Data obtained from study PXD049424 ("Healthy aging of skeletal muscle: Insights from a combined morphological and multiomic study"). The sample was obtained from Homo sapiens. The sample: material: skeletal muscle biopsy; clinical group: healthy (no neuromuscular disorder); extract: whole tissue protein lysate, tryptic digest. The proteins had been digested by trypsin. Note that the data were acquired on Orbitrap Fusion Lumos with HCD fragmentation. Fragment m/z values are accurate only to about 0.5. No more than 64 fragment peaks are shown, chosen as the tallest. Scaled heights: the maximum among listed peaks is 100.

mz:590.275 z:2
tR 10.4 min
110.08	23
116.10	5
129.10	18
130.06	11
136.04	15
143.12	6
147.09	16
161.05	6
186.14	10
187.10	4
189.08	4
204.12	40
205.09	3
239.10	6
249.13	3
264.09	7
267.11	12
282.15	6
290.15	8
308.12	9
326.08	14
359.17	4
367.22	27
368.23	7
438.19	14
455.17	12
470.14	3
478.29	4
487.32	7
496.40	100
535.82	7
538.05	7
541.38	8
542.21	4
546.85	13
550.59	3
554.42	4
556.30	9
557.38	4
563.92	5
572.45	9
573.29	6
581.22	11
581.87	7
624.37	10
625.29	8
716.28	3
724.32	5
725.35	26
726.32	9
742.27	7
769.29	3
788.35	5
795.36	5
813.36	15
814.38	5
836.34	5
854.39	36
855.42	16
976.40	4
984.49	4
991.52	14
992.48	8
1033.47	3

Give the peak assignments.
147.09: y1
204.12: y2
367.22: y3
438.19: y4
624.37: y5
725.35: y6
854.39: y7
991.52: y8
496.40: y8++
546.85: y9++
189.08: b2
326.08: b3
455.17: b4
556.30: b5
742.27: b6
813.36: b7
976.40: b8
1033.47: b9
129.10: y1-H2O
186.14: y2-H2O
836.34: y7-H2O
308.12: b3-H2O
724.32: b6-H2O
795.36: b7-H2O
161.05: a2
581.22: parent-H2O++
110.08: H immonium
136.04: Y immonium
368.23: y3 isotope
557.38: b5 isotope
726.32: y6 isotope
814.38: b7 isotope
855.42: y7 isotope
992.48: y8 isotope

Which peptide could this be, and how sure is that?
STHETWAYGK (high, 99%)

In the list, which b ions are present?
b2, b3, b4, b5, b6, b7, b8 and b9.

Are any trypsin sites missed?
No missed sites.

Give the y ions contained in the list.
y1, y2, y3, y4, y5, y6, y7, y8 and y9.